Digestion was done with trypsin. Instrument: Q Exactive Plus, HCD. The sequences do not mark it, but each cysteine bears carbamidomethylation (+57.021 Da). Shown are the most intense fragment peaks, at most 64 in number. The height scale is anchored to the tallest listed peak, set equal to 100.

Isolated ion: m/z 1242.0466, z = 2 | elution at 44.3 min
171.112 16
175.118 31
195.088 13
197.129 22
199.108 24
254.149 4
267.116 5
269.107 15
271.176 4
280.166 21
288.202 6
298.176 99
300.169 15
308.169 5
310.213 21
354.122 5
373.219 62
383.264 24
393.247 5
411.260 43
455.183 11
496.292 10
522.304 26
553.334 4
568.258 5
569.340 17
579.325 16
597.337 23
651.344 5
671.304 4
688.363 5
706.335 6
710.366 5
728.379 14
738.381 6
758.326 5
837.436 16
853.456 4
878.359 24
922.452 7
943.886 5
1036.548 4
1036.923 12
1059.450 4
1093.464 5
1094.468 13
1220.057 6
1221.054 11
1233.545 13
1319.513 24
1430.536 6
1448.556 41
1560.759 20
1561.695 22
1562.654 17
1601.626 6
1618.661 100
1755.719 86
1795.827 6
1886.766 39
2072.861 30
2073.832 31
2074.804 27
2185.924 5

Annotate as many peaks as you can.
175.12 = y1 +R, 288.20 = y2 +I, 522.30 = y4 +SF, 651.34 = y5 +E, 738.38 = y6 +S, 1319.51 = y10, 1448.56 = y11 +E, 1618.66 = y13 +GL, 1755.72 = y14 +H, 878.36 = y14^2, 1886.77 = y15 +M, 943.89 = y15^2, 1036.92 = y16^2 +W, 2185.92 = y17 +I, 1093.46 = y17^2, 199.11 = b2 +TP, 298.18 = b3 +V, 411.26 = b4 +I, 597.34 = b5 +W, 728.38 = b6 +M, 922.45 = b8 +HG, 271.18 = y2-NH3, 1430.54 = y11-H2O, 1601.63 = y13-NH3, 280.17 = b3-H2O, 393.25 = b4-H2O, 579.33 = b5-H2O, 710.37 = b6-H2O, 171.11 = a2, 383.26 = a4, 569.34 = a5, 1233.55 = prec-NH3^2, 195.09 = int HG, 197.13 = int PV, 269.11 = int MH, 300.17 = int IW, 308.17 = int HGL, 310.21 = int PVI, 455.18 = int WMH, 496.29 = int PVIW

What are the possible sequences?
{"TPVIWMHGLECTCCSESFIR": 0.99}

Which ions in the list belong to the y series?
y1, y2, y4, y5, y6, y10, y11, y13, y14, y15, y16 and y17.

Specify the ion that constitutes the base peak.
The ion at m/z 1618.661 is y13, corresponding to the last 13 residues (GLECTCCSESFIR), charge 1+.